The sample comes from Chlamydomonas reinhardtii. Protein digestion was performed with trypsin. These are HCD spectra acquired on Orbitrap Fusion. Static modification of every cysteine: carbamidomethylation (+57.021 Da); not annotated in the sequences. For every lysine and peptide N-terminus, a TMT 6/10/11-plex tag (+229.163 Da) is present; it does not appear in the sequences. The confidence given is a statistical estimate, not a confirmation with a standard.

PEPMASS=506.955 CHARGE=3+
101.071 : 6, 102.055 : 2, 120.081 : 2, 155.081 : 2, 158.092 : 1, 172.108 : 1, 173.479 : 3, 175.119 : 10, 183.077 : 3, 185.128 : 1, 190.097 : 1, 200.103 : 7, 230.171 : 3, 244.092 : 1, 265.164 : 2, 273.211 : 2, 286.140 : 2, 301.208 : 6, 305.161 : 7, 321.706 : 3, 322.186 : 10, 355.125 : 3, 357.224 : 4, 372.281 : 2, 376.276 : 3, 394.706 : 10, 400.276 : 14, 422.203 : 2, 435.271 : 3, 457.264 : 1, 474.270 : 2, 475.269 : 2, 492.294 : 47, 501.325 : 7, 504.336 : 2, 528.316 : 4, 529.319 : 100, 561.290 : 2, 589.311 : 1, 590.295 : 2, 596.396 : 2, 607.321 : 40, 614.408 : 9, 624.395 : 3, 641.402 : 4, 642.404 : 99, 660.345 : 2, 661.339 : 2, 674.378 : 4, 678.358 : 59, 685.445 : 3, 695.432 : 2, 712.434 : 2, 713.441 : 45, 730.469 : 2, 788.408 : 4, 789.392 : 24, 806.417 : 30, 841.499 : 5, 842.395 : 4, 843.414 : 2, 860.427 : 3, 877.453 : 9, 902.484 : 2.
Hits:
  AVELAQADGLFR, probability 99%
Share of listed intensity explained: 91%; Backbone bonds with an ion: 11 of 11; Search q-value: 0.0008; Residues whose order the peaks leave open: none
What each peak is:
101.071 : 6 <Imm-Q>, 102.055 : 2 <Imm-E>, 120.081 : 2 <Imm-F>, 155.081 : 2 <n/a>, 158.092 : 1 <y1-NH3>, 172.108 : 1 <internal-AQ-CO>, 173.479 : 3 <n/a>, 175.119 : 10 <y1>, 183.077 : 3 <n/a>, 185.128 : 1 <internal-LA>, 190.097 : 1 <n/a>, 200.103 : 7 <internal-AQ>, 230.171 : 3 <whole tag>, 244.092 : 1 <internal-ADG>, 265.164 : 2 <n/a>, 273.211 : 2 <a1>, 286.140 : 2 <internal-DGL>, 301.208 : 6 <b1>, 305.161 : 7 <y2-NH3>, 321.706 : 3 <n/a>, 322.186 : 10 <y2>, 355.125 : 3 <n/a>, 357.224 : 4 <n/a>, 372.281 : 2 <a2>, 376.276 : 3 <n/a>, 394.706 : 10 <y7-H2O^2>, 400.276 : 14 <b2>, 422.203 : 2 <n/a>, 435.271 : 3 <y3>, 457.264 : 1 <n/a>, 474.270 : 2 <n/a>, 475.269 : 2 <y4-NH3>, 492.294 : 47 <y4>, 501.325 : 7 <a3>, 504.336 : 2 <n/a>, 528.316 : 4 <n/a>, 529.319 : 100 <b3>, 561.290 : 2 <n/a>, 589.311 : 1 <y5-H2O>, 590.295 : 2 <y5-NH3>, 596.396 : 2 <n/a>, 607.321 : 40 <y5>, 614.408 : 9 <a4>, 624.395 : 3 <b4-H2O>, 641.402 : 4 <n/a>, 642.404 : 99 <b4>, 660.345 : 2 <y6-H2O>, 661.339 : 2 <n/a>, 674.378 : 4 <n/a>, 678.358 : 59 <y6>, 685.445 : 3 <a5>, 695.432 : 2 <b5-H2O>, 712.434 : 2 <n/a>, 713.441 : 45 <b5>, 730.469 : 2 <n/a>, 788.408 : 4 <y7-H2O>, 789.392 : 24 <y7-NH3>, 806.417 : 30 <y7>, 841.499 : 5 <b6>, 842.395 : 4 <n/a>, 843.414 : 2 <n/a>, 860.427 : 3 <y8-NH3>, 877.453 : 9 <y8>, 902.484 : 2 <n/a>.